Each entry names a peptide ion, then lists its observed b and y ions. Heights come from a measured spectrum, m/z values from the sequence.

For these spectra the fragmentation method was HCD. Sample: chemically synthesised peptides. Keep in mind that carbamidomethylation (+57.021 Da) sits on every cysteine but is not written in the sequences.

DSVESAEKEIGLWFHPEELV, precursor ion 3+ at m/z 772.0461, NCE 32
m/z=118.086; i=999; assignment=y1
m/z=203.066; i=257; assignment=b2
m/z=231.170; i=322; assignment=y2
m/z=302.135; i=134; assignment=b3
m/z=360.213; i=21; assignment=y3
m/z=431.177; i=128; assignment=b4
m/z=488.217; i=47; assignment=b9^2+
m/z=518.209; i=44; assignment=b5
m/z=573.270; i=23; assignment=b11^2+
m/z=586.308; i=324; assignment=y5
m/z=589.246; i=54; assignment=b6
m/z=629.812; i=18; assignment=b12^2+
m/z=718.289; i=91; assignment=b7
m/z=722.851; i=34; assignment=b13^2+
m/z=723.367; i=156; assignment=y6
m/z=796.386; i=23; assignment=b14^2+
m/z=798.925; i=34; assignment=y13^2+
m/z=846.384; i=40; assignment=b8
m/z=863.446; i=27; assignment=y14^2+
m/z=864.915; i=185; assignment=b15^2+
m/z=870.436; i=169; assignment=y7
m/z=898.965; i=22; assignment=y15^2+
m/z=913.441; i=21; assignment=b16^2+
m/z=942.481; i=135; assignment=y16^2+
m/z=975.427; i=288; assignment=b9
m/z=977.963; i=96; assignment=b17^2+
m/z=1007.002; i=100; assignment=y17^2+
m/z=1042.484; i=669; assignment=b18^2+
m/z=1056.515; i=214; assignment=y8
m/z=1056.536; i=214; assignment=y18^2+
m/z=1088.511; i=82; assignment=b10
m/z=1099.026; i=203; assignment=b19^2+
m/z=1145.532; i=119; assignment=b11
m/z=1169.599; i=28; assignment=y9
m/z=1226.620; i=103; assignment=y10
m/z=1258.616; i=60; assignment=b12
m/z=1339.704; i=33; assignment=y11

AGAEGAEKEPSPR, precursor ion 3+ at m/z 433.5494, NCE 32
m/z=129.066; i=335; assignment=b2
m/z=175.119; i=69; assignment=y1
m/z=200.103; i=98; assignment=b3
m/z=228.632; i=65; assignment=y4^2+
m/z=272.172; i=108; assignment=y2
m/z=329.146; i=39; assignment=b4
m/z=357.201; i=51; assignment=y6^2+
m/z=359.204; i=75; assignment=y3
m/z=386.167; i=24; assignment=b5
m/z=421.722; i=16; assignment=y7^2+
m/z=456.257; i=999; assignment=y4
m/z=485.751; i=349; assignment=y9^2+
m/z=550.273; i=216; assignment=y10^2+
m/z=585.299; i=298; assignment=y5
m/z=585.791; i=185; assignment=y11^2+
m/z=614.302; i=414; assignment=y12^2+
m/z=713.394; i=209; assignment=y6
m/z=842.437; i=116; assignment=y7
m/z=913.474; i=36; assignment=y8
m/z=970.495; i=107; assignment=y9
m/z=1099.538; i=11; assignment=y10

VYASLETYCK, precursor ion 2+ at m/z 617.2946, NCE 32
m/z=147.113; i=56; assignment=y1
m/z=263.139; i=755; assignment=b2
m/z=307.143; i=466; assignment=y2
m/z=334.176; i=117; assignment=b3
m/z=407.194; i=7; assignment=y6^2+
m/z=421.208; i=27; assignment=b4
m/z=450.710; i=5; assignment=y7^2+
m/z=470.207; i=260; assignment=y3
m/z=534.292; i=4; assignment=b5
m/z=567.760; i=7; assignment=y9^2+
m/z=571.254; i=346; assignment=y4
m/z=700.297; i=280; assignment=y5
m/z=813.381; i=187; assignment=y6
m/z=900.413; i=494; assignment=y7
m/z=971.450; i=999; assignment=y8
m/z=1134.514; i=178; assignment=y9

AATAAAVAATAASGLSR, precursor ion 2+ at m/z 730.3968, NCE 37
m/z=143.081; i=93; assignment=b2
m/z=175.119; i=165; assignment=y1
m/z=244.129; i=308; assignment=b3
m/z=262.151; i=50; assignment=y2
m/z=315.166; i=281; assignment=b4
m/z=375.235; i=14; assignment=y3
m/z=386.203; i=299; assignment=b5
m/z=432.257; i=89; assignment=y4
m/z=457.241; i=212; assignment=b6
m/z=519.289; i=111; assignment=y5
m/z=556.309; i=88; assignment=b7
m/z=590.326; i=154; assignment=y6
m/z=627.346; i=42; assignment=b8
m/z=661.363; i=203; assignment=y7
m/z=698.383; i=15; assignment=b9
m/z=762.410; i=378; assignment=y8
m/z=833.448; i=587; assignment=y9
m/z=904.485; i=999; assignment=y10
m/z=1003.553; i=545; assignment=y11
m/z=1074.590; i=468; assignment=y12
m/z=1145.627; i=276; assignment=y13
m/z=1216.664; i=73; assignment=y14